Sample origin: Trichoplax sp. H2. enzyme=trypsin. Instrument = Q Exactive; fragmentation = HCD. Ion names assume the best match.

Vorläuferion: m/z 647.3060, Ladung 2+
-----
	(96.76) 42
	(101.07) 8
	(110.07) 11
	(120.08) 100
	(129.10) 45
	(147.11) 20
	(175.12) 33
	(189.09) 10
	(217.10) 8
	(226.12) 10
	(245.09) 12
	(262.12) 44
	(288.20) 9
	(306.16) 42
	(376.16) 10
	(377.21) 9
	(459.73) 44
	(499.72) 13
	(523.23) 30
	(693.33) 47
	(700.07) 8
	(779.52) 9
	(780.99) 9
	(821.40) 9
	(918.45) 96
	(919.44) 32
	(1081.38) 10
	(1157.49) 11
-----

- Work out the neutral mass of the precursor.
  The expression (m/z − 1.00728) × 2 evaluates to 1292.597 Da.

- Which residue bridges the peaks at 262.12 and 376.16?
  With a residue mass of 114.04, asparagine (N) matches the gap of 114.04.

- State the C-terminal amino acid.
  R = arginine.

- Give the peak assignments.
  {"101.07": "imm Q", "120.08": "imm F", "175.12": "y1", "226.12": "int PQ", "245.09": "b2-NH3", "262.12": "b2", "376.16": "b3", "459.73": "y8^2+", "523.23": "y4", "693.33": "y6", "821.40": "y7", "918.45": "y8"}

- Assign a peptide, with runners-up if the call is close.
  FNNPQGITC[Carbamidomethyl]SR, 99%

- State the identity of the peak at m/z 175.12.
  The peak at m/z 175.12 comes from y1, that is, the last residue (R), charge 1+.

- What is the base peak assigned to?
  Peak m/z 120.08 -> imm F: the immonium ion of phenylalanine.

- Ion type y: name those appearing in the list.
  y1, y4, y6, y7 and y8.